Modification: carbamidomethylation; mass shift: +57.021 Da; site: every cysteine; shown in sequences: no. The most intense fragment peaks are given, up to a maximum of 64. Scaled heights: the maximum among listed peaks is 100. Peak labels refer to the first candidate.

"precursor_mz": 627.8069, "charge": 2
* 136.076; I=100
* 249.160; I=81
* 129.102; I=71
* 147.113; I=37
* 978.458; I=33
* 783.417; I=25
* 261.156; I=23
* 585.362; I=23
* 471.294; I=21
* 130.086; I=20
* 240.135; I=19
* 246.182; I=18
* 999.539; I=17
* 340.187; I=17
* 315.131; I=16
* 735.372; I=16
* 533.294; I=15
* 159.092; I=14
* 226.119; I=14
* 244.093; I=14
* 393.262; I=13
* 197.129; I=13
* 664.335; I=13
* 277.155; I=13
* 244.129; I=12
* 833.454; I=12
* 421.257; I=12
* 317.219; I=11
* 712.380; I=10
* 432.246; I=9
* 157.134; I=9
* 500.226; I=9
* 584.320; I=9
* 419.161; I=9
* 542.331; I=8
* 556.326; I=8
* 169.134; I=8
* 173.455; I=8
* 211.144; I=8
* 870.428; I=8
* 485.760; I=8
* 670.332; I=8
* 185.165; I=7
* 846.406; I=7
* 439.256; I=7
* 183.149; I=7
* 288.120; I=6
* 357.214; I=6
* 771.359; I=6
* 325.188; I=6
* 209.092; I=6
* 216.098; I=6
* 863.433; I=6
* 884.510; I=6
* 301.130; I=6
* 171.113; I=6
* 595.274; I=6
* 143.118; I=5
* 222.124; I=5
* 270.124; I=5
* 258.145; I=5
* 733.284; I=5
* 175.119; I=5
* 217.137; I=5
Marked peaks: y1 = 147.113; y2 = 246.182; y3 = 317.219; y4 = 432.246; y5 = 533.294; y6 = 664.335; y7 = 735.372; y8 = 863.433; y9 = 978.458; b2 = 277.155; y1-H2O = 129.102; y1-NH3 = 130.086; y5-H2O^2 = 258.145; y8-NH3 = 846.406; a2 = 249.160; internal DQ-CO = 216.098; internal DQ = 244.093; internal TDA = 288.120; internal DQA = 315.131; internal AMTD = 419.161; imm Y = 136.076
Shortlist:
#1 YIDQAMTDAVK [0.99]
Calculated mass: 1253.5962 Da
Precursor error: +2.4 ppm
Intensity explained: 54%
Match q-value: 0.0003
Source protein: L-serine ammonia-lyase (sdaA, D5RCJ4)
Organism: Fusobacterium nucleatum
Observed mass: 1253.599 Da
Looks chimeric with: LGLHYQAPLNK, charge 2, m/z 627.35; its peaks: b2 = 171.113; y2 = 261.156; b4 = 421.257; y4 = 471.294; y5 = 542.331; b5 = 584.320; b6 = 712.380; b7 = 783.417; y7 = 833.454

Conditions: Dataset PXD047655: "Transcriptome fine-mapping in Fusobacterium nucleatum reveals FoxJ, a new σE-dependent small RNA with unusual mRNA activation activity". The material is from Fusobacterium nucleatum subsp. nucleatum ATCC 23726. Experimental condition: strain: ATCC 23726; material: cells; genome: NZ_CP028109.1. Peptides were produced with trypsin as the protease. Instrument: Orbitrap Fusion, HCD.